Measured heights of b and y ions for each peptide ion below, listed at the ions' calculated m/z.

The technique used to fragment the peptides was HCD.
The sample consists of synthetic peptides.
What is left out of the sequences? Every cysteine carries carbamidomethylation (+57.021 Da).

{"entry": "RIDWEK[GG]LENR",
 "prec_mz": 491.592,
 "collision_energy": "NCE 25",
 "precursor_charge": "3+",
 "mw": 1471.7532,
 "mzs": [175.119, 266.148, 270.192, 286.153, 289.162, 385.219, 387.217, 418.204, 451.738, 471.743, 528.285, 531.289, 544.778, 571.299, 592.807, 700.341, 773.426, 942.479],
 "intensities": [90, 20, 30, 20, 240, 390, 270, 669, 40, 310, 100, 999, 220, 300, 50, 519, 230, 70],
 "annotation": ["y1", "y4(2+)", "b2", "b4(2+)", "y2", "b3", "y5(2+)", "y3", "y6(2+)", "b6(2+)", "b7(2+)", "y4", "y7(2+)", "b4", "b8(2+)", "b5", "y5", "b6"]}

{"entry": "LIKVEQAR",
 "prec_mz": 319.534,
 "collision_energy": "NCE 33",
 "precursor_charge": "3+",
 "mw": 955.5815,
 "mzs": [175.119, 246.156, 365.714, 374.215, 503.257, 602.326, 730.421],
 "intensities": [300, 90, 120, 170, 470, 999, 160],
 "annotation": ["y1", "y2", "y6(2+)", "y3", "y4", "y5", "y6"]}

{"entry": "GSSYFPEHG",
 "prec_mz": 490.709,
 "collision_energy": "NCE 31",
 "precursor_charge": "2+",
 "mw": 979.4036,
 "mzs": [145.061, 213.098, 232.093, 293.635, 342.141, 375.166, 395.156, 439.194, 542.225, 586.262, 749.325, 836.357],
 "intensities": [90, 480, 10, 70, 80, 20, 20, 999, 10, 789, 150, 130],
 "annotation": ["b2", "y2", "b3", "y5(2+)", "y3", "y6(2+)", "b4", "y4", "b5", "y5", "y6", "y7"]}

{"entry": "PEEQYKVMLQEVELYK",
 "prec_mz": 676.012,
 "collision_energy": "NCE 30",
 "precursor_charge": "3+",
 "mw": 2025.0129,
 "mzs": [147.113, 227.103, 310.176, 356.145, 388.185, 423.260, 437.719, 454.740, 484.204, 503.239, 511.282, 552.303, 559.781, 623.810, 647.267, 651.371, 688.332, 690.384, 737.866, 771.915, 775.362, 780.414, 802.387, 835.945, 858.929, 874.430, 900.466, 908.472, 964.987, 1005.471, 1021.556, 1118.555, 1152.597, 1246.614, 1251.665, 1379.760],
 "intensities": [500, 999, 599, 340, 120, 300, 470, 30, 390, 180, 40, 360, 90, 90, 480, 420, 280, 180, 170, 280, 340, 709, 280, 130, 40, 260, 969, 989, 789, 200, 799, 130, 739, 40, 300, 80],
 "annotation": ["y1", "b2", "y2", "b3", "b6(2+)", "y3", "b7(2+)", "y7(2+)", "b4", "b8(2+)", "y8(2+)", "y4", "b9(2+)", "b10(2+)", "b5", "y5", "b11(2+)", "y11(2+)", "b12(2+)", "y12(2+)", "b6", "y6", "b13(2+)", "y13(2+)", "b14(2+)", "b7", "y14(2+)", "y7", "y15(2+)", "b8", "y8", "b9", "y9", "b10", "y10", "y11"]}

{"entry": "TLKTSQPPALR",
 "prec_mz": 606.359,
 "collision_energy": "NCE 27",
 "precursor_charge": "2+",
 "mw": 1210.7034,
 "mzs": [175.119, 215.139, 343.234, 444.282, 456.293, 499.293, 531.314, 553.346, 555.835, 659.372, 681.404, 768.436, 869.484, 997.579, 1037.599],
 "intensities": [50, 100, 90, 160, 40, 999, 40, 719, 80, 220, 130, 360, 709, 200, 20],
 "annotation": ["y1", "b2", "b3", "b4", "y4", "y9(2+)", "b5", "y5", "y10(2+)", "b6", "y6", "y7", "y8", "y9", "b10"]}

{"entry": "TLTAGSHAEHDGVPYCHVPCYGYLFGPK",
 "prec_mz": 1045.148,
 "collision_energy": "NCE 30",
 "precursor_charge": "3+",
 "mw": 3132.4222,
 "mzs": [147.113, 215.139, 244.166, 301.187, 316.187, 448.255, 561.340, 601.289, 638.799, 668.336, 739.373, 781.424, 848.873, 868.416, 917.402, 929.426, 944.488, 966.937, 1005.475, 1120.502, 1177.523, 1201.571, 1276.592, 1300.639, 1437.698, 1696.738],
 "intensities": [20, 60, 90, 80, 20, 130, 70, 30, 30, 30, 20, 70, 80, 60, 230, 140, 20, 160, 30, 90, 70, 999, 280, 70, 30, 20],
 "annotation": ["y1", "b2", "y2", "y3", "b3", "y4", "y5", "y10(2+)", "b13(2+)", "b7", "b8", "y7", "b16(2+)", "b9", "b17(2+)", "y15(2+)", "y8", "b18(2+)", "b10", "b11", "b12", "y10", "b13", "y11", "y12", "b16"]}

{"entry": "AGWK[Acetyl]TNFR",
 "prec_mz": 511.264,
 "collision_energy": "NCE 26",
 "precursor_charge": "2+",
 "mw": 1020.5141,
 "mzs": [129.066, 175.119, 315.145, 322.187, 354.195, 436.230, 447.235, 475.746, 485.251, 537.278, 707.383, 893.463, 950.484],
 "intensities": [70, 170, 150, 240, 80, 240, 639, 160, 120, 999, 829, 130, 90],
 "annotation": ["b2", "y1", "b3", "y2", "y5(2+)", "y3", "y6(2+)", "y7(2+)", "b4", "y4", "y5", "y6", "y7"]}

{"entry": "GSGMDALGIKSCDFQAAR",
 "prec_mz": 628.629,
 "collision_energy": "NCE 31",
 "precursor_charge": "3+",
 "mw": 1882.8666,
 "mzs": [145.061, 175.119, 202.082, 246.156, 317.193, 333.123, 445.252, 448.150, 519.187, 541.756, 592.320, 598.298, 626.809, 683.351, 707.347, 718.869, 776.383, 784.348, 841.903, 867.378, 870.414, 954.410, 1082.505, 1195.589, 1252.610],
 "intensities": [170, 150, 120, 50, 130, 40, 130, 40, 30, 609, 360, 120, 779, 629, 160, 519, 999, 10, 160, 240, 450, 959, 410, 50, 140],
 "annotation": ["b2", "y1", "b3", "y2", "y3", "b4", "y4", "b5", "b6", "y9(2+)", "y5", "y10(2+)", "y11(2+)", "y12(2+)", "y6", "y13(2+)", "y14(2+)", "b15(2+)", "y15(2+)", "y7", "y16(2+)", "y8", "y9", "y10", "y11"]}

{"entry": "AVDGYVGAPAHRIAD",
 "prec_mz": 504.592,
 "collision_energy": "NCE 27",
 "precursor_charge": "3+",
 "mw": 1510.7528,
 "mzs": [134.045, 171.113, 286.140, 343.161, 390.212, 425.730, 454.241, 474.267, 503.775, 585.307, 611.326, 613.817, 662.314, 671.331, 720.865, 779.416, 850.453, 907.474, 1006.543],
 "intensities": [70, 280, 50, 30, 170, 30, 190, 20, 290, 70, 60, 240, 70, 999, 40, 410, 40, 260, 60],
 "annotation": ["y1", "b2", "b3", "b4", "y7(2+)", "y8(2+)", "y9(2+)", "y4", "y10(2+)", "y11(2+)", "y5", "y12(2+)", "b7", "y13(2+)", "y14(2+)", "y7", "y8", "y9", "y10"]}

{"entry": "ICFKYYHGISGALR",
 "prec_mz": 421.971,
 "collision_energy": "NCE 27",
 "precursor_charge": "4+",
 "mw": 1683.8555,
 "mzs": [175.119, 180.124, 252.150, 274.122, 288.203, 338.162, 357.169, 359.240, 405.733, 416.262, 422.231, 471.254, 487.264, 503.294, 506.739, 524.598, 535.250, 568.796, 591.792, 616.378, 632.844, 635.308, 663.819, 673.399, 706.378, 810.458, 875.412, 1069.492],
 "intensities": [180, 20, 80, 230, 430, 20, 30, 240, 150, 549, 400, 110, 40, 999, 20, 989, 320, 150, 40, 110, 200, 10, 80, 380, 90, 40, 10, 20],
 "annotation": ["y1", "y3(2+)", "y5(2+)", "b2", "y2", "b7(3+)", "b8(3+)", "y3", "y8(2+)", "y4", "y11(3+)", "y12(3+)", "y9(2+)", "y5", "b7(2+)", "y13(3+)", "b8(2+)", "y10(2+)", "b9(2+)", "y6", "y11(2+)", "b10(2+)", "b11(2+)", "y7", "y12(2+)", "y8", "b6", "b8"]}

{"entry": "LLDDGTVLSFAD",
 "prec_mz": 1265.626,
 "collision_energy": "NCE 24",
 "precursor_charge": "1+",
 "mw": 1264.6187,
 "mzs": [651.335, 714.367, 827.451, 914.483, 1061.551, 1132.589],
 "intensities": [230, 999, 909, 609, 549, 719],
 "annotation": ["y6", "b7", "b8", "b9", "b10", "b11"]}

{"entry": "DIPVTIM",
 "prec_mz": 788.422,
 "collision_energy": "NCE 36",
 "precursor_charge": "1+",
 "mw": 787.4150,
 "mzs": [150.058, 229.118, 263.142, 326.171, 364.190, 425.239, 463.258, 526.287, 560.311, 639.371],
 "intensities": [180, 440, 220, 999, 320, 250, 50, 350, 839, 10],
 "annotation": ["y1", "b2", "y2", "b3", "y3", "b4", "y4", "b5", "y5", "b6"]}